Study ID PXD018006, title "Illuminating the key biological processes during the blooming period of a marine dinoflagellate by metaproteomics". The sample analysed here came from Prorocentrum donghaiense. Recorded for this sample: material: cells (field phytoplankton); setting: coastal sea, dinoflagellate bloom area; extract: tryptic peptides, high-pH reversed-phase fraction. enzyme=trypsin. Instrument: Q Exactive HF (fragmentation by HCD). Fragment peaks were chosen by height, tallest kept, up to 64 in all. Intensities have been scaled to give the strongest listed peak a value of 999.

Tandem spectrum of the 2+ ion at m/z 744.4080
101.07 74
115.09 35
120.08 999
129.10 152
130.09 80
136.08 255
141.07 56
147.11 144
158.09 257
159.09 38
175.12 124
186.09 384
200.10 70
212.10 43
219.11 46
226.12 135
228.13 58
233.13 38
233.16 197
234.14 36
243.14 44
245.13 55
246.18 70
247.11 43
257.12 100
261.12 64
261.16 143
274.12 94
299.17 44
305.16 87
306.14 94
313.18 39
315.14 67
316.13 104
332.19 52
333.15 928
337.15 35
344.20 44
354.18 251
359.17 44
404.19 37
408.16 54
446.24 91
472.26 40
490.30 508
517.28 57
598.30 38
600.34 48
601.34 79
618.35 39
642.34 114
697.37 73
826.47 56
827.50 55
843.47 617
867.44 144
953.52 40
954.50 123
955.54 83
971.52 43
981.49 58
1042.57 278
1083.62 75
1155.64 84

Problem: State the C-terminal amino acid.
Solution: Lysine, symbol K.

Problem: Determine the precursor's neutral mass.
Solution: It is 1486.801 Da, since (m/z − 1.00728) × 2 gives that value.

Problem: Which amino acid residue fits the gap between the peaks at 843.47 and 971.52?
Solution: The match is glutamine (Q): gap 128.05, residue mass 128.06.

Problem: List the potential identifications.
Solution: NAFIAQPQQPFVK, probability 0.90

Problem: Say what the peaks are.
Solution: 101.07 is imm. Q, 120.08 is imm. F, 129.10 is y1-18, 130.09 is y1-17, 147.11 is y1, 158.09 is a2, 186.09 is b2, 200.10 is int AQ, 219.11 is int AF, 226.12 is int QP, 233.16 is int FI-28, 245.13 is int PF, 246.18 is y2, 257.12 is int QQ, 261.16 is int FI, 305.16 is a3, 313.18 is int IAQ, 315.14 is b3-18, 316.13 is b3-17, 332.19 is int AFI, 333.15 is b3, 344.20 is int PFV, 354.18 is int QPQ, 446.24 is b4, 472.26 is int QPFV, 490.30 is y4, 517.28 is b5, 598.30 is int PQQPF, 601.34 is y5-17, 618.35 is y5, 697.37 is int PQQPFV, 843.47 is y7, 954.50 is y8-17, 971.52 is y8, 1042.57 is y9, 1155.64 is y10

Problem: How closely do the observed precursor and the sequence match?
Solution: Referenced to the computed m/z of 744.4039, the error is +5.5 ppm.